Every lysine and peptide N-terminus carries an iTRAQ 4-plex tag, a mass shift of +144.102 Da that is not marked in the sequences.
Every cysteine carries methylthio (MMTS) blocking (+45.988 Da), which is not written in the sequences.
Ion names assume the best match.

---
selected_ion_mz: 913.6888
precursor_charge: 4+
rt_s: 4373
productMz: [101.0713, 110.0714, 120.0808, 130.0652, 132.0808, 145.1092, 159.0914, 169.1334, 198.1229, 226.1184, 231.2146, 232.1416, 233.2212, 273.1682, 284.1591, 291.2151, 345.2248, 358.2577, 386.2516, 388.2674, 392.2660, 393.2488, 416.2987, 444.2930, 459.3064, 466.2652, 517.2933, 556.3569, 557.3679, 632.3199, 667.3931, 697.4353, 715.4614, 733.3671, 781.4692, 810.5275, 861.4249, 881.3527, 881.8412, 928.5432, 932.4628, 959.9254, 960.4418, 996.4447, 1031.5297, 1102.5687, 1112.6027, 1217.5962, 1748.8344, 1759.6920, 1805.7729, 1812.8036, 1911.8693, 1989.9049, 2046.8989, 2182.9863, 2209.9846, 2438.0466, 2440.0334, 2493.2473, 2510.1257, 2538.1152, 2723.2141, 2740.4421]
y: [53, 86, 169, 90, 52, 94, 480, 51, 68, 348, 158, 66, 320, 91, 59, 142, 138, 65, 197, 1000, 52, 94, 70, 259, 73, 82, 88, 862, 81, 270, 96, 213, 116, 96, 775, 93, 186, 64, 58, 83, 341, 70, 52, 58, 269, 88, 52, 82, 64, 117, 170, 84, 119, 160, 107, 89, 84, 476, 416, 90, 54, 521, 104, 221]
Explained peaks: 291.2151 is y1; 388.2674 is y2; 459.3064 is y3; 556.3569 is y4; 781.4692 is y6; 928.5432 is y7; 273.1682 is b2; 386.2516 is b3; 517.2933 is b4; 632.3199 is b5; 733.3671 is b6; 861.4249 is b7; 932.4628 is b8; 1031.5297 is b9; 1102.5687 is b10; 1217.5962 is b11; 1805.7729 is b17; 959.9254 is b18++; 1989.9049 is b19; 2046.8989 is b20; 2209.9846 is b21; 2538.1152 is b25; 667.3931 is y5-NH3; 358.2577 is a3; 2510.1257 is a25; 198.1229 is int(PQ-CO); 226.1184 is int(PQ); 101.0713 is imm(Q); 110.0714 is imm(H); 120.0808 is imm(F); 159.0914 is imm(W); 145.1092 is intact tag
Match: GAIMDTQAVADACSSGHIAGYGGDVWFPQPAPK
How sure: 99%
Other candidates: n/a
Molecular formula: C155[13C]6H243N41[15N]2O48S3
Error: +1.7 ppm
Intensity explained: 64%
Bonds covered: 22 of 32
Neutral mass: 3650.726 Da

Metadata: Species in the dataset: Triticum aestivum and Triticum turgidum subsp. durum. Digestion was done with trypsin. Instrument used: Q Exactive HF.